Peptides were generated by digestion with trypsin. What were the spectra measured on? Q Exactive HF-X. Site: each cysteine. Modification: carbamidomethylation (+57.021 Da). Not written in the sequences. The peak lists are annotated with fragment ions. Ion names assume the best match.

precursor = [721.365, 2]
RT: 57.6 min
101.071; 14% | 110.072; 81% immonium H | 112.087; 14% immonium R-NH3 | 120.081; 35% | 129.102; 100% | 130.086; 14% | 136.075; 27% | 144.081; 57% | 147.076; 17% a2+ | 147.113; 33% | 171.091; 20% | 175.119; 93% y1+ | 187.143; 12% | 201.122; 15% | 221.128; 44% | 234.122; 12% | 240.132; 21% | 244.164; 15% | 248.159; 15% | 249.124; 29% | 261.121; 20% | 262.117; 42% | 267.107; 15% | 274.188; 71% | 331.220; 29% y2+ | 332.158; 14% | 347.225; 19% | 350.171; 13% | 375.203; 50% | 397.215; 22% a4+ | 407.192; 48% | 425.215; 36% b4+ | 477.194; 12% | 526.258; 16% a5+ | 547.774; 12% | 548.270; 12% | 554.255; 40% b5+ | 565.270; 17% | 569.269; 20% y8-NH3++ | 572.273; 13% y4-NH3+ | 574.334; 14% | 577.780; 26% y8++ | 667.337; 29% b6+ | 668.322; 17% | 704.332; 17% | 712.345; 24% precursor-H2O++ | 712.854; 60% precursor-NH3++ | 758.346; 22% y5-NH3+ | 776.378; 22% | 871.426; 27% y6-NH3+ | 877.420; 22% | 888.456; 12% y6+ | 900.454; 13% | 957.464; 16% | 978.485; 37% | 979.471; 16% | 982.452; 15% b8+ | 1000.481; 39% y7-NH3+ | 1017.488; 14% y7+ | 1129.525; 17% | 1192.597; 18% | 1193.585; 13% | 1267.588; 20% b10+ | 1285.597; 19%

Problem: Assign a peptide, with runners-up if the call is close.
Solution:
* SSLHELWEERR (near certain, 99%)

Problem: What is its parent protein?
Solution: SH3 domain-containing protein (DPMN_194384, A0A9D3XYY4, Dreissena polymorpha), residues 53 to 63; number of other genes with the same peptide: 1.

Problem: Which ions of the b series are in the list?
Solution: b4, b5, b6, b8 and b10.

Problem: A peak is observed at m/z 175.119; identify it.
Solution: The peak at m/z 175.119 is assigned to y1+, which represents the last residue (R), charge 1+.

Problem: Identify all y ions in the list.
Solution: y1, y2, y6, y7 and y8.